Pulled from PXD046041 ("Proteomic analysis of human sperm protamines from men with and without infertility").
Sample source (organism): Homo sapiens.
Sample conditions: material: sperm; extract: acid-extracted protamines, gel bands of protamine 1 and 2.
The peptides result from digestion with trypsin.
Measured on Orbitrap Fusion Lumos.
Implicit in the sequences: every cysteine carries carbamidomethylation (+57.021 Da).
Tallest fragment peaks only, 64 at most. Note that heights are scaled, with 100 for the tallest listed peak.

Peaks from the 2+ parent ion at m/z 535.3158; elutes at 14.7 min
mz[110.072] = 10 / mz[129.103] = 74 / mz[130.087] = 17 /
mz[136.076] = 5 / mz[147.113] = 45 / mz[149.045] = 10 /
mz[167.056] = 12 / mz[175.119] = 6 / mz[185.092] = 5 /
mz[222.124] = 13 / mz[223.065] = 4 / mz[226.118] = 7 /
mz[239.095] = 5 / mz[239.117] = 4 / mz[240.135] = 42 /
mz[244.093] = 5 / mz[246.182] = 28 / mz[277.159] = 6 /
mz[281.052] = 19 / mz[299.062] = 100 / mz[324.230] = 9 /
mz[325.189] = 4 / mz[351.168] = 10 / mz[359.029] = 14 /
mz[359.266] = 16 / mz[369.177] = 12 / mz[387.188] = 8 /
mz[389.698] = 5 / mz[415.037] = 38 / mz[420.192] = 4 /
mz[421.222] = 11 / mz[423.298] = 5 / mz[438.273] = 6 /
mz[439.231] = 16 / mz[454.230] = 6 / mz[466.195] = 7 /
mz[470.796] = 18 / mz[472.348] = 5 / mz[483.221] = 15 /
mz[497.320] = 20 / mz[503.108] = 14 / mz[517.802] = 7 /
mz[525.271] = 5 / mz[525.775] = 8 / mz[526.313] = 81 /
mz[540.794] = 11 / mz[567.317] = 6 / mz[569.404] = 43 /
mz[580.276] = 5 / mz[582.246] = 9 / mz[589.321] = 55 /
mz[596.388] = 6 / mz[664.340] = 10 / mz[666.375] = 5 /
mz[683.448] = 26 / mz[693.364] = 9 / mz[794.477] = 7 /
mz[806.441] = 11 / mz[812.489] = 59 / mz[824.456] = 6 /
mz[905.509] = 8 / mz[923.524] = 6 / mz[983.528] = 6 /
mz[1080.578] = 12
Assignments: 147.11 = y1, 246.18 = y2, 359.27 = y3, 472.35 = y4, 569.40 = y5, 683.45 = y6, 812.49 = y7, 470.80 = y8²⁺, 387.19 = b3, 824.46 = b7, 923.52 = b8, 129.10 = y1-H2O, 130.09 = y1-NH3, 794.48 = y7-H2O, 240.14 = b2-H2O, 369.18 = b3-H2O, 483.22 = b4-H2O, 580.28 = b5-H2O, 693.36 = b6-H2O, 806.44 = b7-H2O, 905.51 = b8-H2O, 526.31 = precursor-H2O²⁺, 244.09 = int. EN, 324.23 = int. PLL, 325.19 = int. NPL, 423.30 = int. PLLV, 438.27 = int. NPLL, 454.23 = int. ENPL
Matches:
  EKENPLLVK | 0.99
Formula: C48H84N12O15; Theoretical neutral mass: 1068.6179 Da; Precursor error: -0.8 ppm; Explained intensity: 54%; Bonds covered: 8 of 8; Protein: Spermatogenesis-associated protein 32 (SPATA32, Q96LK8); Position in protein: 363-371; Species: Homo sapiens; Order not fixed by the main ion series: none